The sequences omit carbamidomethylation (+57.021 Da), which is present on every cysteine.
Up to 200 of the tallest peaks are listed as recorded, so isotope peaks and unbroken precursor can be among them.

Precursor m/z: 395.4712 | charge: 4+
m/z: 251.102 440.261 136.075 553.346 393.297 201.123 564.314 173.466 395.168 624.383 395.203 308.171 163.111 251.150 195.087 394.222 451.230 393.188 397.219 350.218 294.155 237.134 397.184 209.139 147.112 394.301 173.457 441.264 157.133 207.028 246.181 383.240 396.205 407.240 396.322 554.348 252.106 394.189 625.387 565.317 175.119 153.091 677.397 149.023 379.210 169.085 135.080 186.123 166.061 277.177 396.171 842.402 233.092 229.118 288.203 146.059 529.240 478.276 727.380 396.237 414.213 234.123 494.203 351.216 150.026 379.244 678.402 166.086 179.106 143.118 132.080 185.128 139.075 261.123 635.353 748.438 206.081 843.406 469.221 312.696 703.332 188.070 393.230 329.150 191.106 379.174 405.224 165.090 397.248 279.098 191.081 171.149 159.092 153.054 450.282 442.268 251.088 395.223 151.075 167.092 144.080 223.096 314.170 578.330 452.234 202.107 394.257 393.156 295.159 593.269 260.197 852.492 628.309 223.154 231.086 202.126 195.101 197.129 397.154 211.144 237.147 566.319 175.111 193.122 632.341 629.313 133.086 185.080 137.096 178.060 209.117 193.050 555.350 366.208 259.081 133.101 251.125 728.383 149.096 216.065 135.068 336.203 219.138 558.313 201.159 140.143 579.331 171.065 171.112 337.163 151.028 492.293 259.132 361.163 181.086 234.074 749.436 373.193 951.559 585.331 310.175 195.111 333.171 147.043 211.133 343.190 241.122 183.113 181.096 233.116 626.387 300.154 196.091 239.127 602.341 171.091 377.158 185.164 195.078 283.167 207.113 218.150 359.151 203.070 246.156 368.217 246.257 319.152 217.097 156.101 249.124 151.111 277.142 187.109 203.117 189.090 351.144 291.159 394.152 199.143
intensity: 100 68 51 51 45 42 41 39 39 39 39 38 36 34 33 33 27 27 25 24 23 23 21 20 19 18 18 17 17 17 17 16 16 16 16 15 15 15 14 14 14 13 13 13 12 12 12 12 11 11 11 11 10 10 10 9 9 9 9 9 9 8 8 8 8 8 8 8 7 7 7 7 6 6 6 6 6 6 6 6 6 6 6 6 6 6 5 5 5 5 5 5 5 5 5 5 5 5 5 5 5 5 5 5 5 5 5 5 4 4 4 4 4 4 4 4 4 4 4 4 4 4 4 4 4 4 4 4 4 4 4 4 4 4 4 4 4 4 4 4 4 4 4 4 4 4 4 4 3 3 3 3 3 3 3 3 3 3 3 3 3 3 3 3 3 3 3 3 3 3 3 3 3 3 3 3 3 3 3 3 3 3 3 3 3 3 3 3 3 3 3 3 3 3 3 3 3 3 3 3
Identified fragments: y(1) +K (147.112) | y(2) +V (246.181) | y(3) +H (383.240) | y(4) +G (440.261) | y(5) +I (553.346) | y(5)^2+ (277.177) | y(6) +A (624.383) | y(6)^2+ (312.696) | y(8) +DL (852.492) | y(9) +V (951.559) | b(2) +DY (279.098) | b(4) +IH (529.240) | b(5) +V (628.309) | b(6) +V (727.380) | b(7) +D (842.402) | a(2) (251.102) | internal GHV (294.155) | internal DLA (300.154) | internal IGH (308.171) | internal VVD (314.170) | internal HVV (336.203) | internal IHV (350.218) | internal AIGH (379.210) | internal IGHV (407.240) | internal YIH (414.213) | internal HVVD (451.230) | immonium Y (136.075) | a(2) M+1 (252.106) | internal GHV M+1 (295.159) | y(4) M+1 (441.264) | y(4) M+2 (442.268) | internal HVVD M+1 (452.234) | y(5) M+1 (554.348) | y(5) M+2 (555.350) | y(6) M+1 (625.387) | y(6) M+2 (626.387) | b(6) M+1 (728.383) | b(7) M+1 (843.406)
Peptide candidates: {"DYIHVVDLAIGHVK": "moderate", "DYIHVVDLALGHVK": "very weak"}

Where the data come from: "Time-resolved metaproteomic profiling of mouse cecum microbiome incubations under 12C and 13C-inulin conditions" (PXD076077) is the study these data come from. The proteins were cleaved with trypsin. The peptide ions were fragmented by HCD; the mass spectrometer was Orbitrap Fusion.